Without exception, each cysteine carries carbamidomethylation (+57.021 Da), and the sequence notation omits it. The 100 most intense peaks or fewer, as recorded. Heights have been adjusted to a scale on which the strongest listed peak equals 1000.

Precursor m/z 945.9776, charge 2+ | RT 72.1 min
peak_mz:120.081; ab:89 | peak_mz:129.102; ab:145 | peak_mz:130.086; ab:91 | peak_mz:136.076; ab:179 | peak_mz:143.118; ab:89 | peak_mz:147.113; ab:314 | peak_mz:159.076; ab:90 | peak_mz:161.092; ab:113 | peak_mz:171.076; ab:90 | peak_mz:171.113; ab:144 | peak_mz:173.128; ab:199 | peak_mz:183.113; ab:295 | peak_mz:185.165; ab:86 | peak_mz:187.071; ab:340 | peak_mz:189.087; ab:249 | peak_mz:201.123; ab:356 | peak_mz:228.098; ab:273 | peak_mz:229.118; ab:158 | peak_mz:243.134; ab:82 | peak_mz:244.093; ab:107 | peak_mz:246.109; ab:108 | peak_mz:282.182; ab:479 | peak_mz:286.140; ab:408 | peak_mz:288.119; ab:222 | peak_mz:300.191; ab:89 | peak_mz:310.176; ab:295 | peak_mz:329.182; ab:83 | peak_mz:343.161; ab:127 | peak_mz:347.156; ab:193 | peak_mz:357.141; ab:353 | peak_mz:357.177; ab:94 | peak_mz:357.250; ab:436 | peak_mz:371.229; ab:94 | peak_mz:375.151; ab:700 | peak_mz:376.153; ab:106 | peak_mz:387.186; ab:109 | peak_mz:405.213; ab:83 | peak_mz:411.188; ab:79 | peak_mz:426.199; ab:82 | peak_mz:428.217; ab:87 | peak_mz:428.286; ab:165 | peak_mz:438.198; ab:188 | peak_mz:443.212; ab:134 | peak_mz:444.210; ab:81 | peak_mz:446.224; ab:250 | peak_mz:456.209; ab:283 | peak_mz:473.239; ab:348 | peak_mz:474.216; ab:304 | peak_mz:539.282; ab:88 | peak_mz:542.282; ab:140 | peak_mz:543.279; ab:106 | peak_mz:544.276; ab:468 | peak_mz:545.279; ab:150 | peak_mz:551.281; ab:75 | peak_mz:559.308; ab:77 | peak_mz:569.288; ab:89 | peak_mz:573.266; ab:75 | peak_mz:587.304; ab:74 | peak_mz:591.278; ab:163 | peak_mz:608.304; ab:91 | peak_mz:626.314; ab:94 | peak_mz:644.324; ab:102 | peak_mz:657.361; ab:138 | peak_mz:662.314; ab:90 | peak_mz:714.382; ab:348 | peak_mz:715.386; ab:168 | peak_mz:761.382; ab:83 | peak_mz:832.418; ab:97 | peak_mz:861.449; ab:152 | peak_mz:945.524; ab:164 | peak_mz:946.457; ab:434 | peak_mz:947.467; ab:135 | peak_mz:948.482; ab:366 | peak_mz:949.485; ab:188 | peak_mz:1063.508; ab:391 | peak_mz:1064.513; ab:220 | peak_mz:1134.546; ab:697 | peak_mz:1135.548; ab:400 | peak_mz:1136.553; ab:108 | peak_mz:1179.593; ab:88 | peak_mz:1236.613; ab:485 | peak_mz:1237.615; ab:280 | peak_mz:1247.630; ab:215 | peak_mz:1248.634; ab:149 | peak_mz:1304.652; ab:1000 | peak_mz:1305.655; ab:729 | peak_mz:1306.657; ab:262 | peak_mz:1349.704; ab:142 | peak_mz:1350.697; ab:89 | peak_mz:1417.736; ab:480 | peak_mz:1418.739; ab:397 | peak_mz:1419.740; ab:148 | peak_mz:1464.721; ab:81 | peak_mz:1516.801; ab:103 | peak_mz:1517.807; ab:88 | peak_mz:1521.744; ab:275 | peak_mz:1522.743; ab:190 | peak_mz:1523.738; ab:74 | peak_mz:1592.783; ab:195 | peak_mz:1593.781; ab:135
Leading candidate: STGEVLGLADSFGLAYYK
How sure: confident
Alternative assignments: -
Formula: C87H131N19O28 | Precursor error: -0.2 ppm | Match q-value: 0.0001 | Precursor neutral mass: 1889.941 Da | Stretches of unproven order: S1-T2
Explained peaks:
1304.65 y12
1305.66 y12 13C
375.15 b4
1134.55 y10
1417.74 y13
544.28 y4
286.14 internal GEV
1135.55 y10 13C
1418.74 y13 13C
1063.51 y9
948.48 y8
201.12 internal EV-CO
357.14 b4-H2O
473.24 y3
714.38 y6
187.07 internal GE
147.11 y1
474.22 b5
310.18 y2
456.21 b5-H2O
228.10 b3-H2O
1306.66 y12 13C2
446.22 a5
189.09 b2
288.12 internal TGE
1064.51 y9 13C
1247.63 y11
347.16 a4
949.49 y8 13C
136.08 immonium Y
715.39 y6 13C
229.12 internal EV
861.45 y7
545.28 y4 13C
1248.63 y11 13C
1419.74 y13 13C2
129.10 y1-H2O
171.11 internal LG
657.36 y5
161.09 a2
387.19 internal TGEV
246.11 b3
1136.55 y10 13C2
376.15 b4 13C
1516.80 y14
644.32 b7
357.18 internal GLAD
626.31 b7-H2O
130.09 y1-NH3
171.08 b2-H2O
159.08 internal TG
569.29 b6-H2O
120.08 immonium F
143.12 internal LG-CO
1517.81 y14 13C
405.21 internal SFGL
559.31 a6
587.30 b6

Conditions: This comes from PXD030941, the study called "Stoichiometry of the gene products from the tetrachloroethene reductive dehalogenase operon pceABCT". Sample from Dehalobacter restrictus. Sonication lysis, ultracentrifugation into soluble and membrane fractions, RapiGest, reduction/alkylation, Trypsin/LysC digestion, C18 stage tip; nanoLC C18 150 min gradient on Orbitrap Exploris 480, DDA top10 HCD. Digestion enzyme: trypsin. Spectra were recorded on Orbitrap Exploris 480 using HCD fragmentation.